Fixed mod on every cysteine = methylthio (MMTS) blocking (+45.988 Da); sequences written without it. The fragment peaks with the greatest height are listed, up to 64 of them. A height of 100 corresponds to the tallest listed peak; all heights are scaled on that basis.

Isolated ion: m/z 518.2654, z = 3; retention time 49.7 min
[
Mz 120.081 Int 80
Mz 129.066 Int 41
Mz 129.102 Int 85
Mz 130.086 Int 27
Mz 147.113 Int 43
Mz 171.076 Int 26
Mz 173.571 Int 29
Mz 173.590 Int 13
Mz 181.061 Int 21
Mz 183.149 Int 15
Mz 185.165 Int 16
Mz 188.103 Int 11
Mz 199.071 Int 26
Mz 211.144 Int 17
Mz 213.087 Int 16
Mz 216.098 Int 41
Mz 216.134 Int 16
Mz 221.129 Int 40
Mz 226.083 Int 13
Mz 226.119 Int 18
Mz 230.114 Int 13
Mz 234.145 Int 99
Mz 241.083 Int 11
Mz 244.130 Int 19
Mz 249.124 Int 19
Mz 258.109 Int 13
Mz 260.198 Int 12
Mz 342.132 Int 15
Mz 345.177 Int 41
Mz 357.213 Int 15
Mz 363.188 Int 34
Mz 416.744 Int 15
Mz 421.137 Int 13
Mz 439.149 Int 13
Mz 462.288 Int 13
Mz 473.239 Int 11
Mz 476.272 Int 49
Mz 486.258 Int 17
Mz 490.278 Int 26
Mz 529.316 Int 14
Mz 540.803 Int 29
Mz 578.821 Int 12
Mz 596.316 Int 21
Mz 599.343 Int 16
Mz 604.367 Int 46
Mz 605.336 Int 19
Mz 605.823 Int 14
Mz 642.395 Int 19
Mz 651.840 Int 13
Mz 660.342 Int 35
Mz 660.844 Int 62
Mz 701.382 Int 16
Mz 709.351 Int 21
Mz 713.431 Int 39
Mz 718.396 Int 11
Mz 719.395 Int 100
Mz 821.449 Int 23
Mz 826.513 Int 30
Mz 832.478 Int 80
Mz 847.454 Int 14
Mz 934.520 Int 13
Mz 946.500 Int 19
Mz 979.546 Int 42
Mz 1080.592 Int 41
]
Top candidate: TNQETFLDKIESK (very high)
Mods: none
Intensity explained: 67%
Backbone bonds with an ion: 10 of 12
Source protein: Exocrine gland secreted peptide 6 (Esp6, A0A3B2WD20)
Position in protein: 60-72
Taxon: Mus musculus
Observed mass: 1551.774 Da
Stretches of unproven order: T1-N2, Q3-E4
Peak identities:
immonium F: 120.081
y1-H2O: 129.102
y1-NH3: 130.086
y1: 147.113
a2: 188.103
b2-NH3: 199.071
b2: 216.098
y2-H2O: 216.134
internal TF-CO: 221.129
internal QE-CO: 230.114
y2: 234.145
internal DK: 244.130
internal TF: 249.124
internal QE: 258.109
y3-H2O: 345.177
internal LDK: 357.213
y3: 363.188
y7 2+: 416.744
y4: 476.272
internal DKIE: 486.258
y8 2+: 490.278
y9 2+: 540.803
y10-H2O 2+: 596.316
y5: 604.367
y11-H2O 2+: 660.342
y11-NH3 2+: 660.844
y6-H2O: 701.382
y6: 719.395
y7: 832.478
y8: 979.546
y9: 1080.592

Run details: Sample organism: Mus musculus. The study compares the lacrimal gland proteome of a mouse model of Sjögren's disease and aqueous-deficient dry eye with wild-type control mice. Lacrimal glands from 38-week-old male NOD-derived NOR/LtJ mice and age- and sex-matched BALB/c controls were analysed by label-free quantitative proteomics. Recorded for this sample: material: lacrimal gland; strain: BALB/c; health: healthy control; time: 38 weeks of age; extract: urea lysate, S-Trap tryptic digest. Digestion enzyme: trypsin. Fragment spectra were generated by HCD and measured on Orbitrap Fusion ETD.